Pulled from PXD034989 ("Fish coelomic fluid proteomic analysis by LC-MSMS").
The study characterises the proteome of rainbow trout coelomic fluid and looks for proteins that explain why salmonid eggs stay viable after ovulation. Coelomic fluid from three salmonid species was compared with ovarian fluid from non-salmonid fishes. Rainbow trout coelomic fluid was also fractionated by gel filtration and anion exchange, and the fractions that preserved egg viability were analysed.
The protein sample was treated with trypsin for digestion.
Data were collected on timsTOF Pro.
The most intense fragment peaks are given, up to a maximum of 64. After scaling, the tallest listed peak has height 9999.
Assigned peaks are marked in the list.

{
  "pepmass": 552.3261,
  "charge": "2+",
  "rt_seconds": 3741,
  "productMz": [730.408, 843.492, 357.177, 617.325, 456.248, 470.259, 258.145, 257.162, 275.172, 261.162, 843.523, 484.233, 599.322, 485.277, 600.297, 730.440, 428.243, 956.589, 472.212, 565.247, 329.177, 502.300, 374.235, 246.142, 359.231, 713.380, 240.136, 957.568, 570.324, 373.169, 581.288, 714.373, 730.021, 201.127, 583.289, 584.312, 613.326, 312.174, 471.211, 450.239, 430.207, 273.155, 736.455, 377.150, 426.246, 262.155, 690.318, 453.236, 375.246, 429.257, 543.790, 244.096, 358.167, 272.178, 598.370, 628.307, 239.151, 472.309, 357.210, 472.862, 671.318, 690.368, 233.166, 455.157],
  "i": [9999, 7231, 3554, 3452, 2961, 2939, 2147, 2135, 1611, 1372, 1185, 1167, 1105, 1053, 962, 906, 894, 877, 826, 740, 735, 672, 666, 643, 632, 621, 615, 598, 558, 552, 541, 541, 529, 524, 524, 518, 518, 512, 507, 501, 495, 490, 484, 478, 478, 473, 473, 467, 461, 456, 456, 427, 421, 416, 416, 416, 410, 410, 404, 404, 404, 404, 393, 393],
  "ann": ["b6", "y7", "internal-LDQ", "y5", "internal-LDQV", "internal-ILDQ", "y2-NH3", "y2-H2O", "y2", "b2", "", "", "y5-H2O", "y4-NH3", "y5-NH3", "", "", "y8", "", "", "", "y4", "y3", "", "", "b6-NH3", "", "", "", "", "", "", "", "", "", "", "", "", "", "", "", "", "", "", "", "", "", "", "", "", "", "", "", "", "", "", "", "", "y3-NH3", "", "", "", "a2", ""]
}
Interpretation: FLILDQVQK
Estimated probability: 99%
Could also be: nothing close
Modified residues: none
Monoisotopic mass: 1102.6386 Da
Error: -0.9 ppm
Matched intensity: 64%
Bonds covered: 6 of 8
Residues whose order the peaks leave open: Q8-K9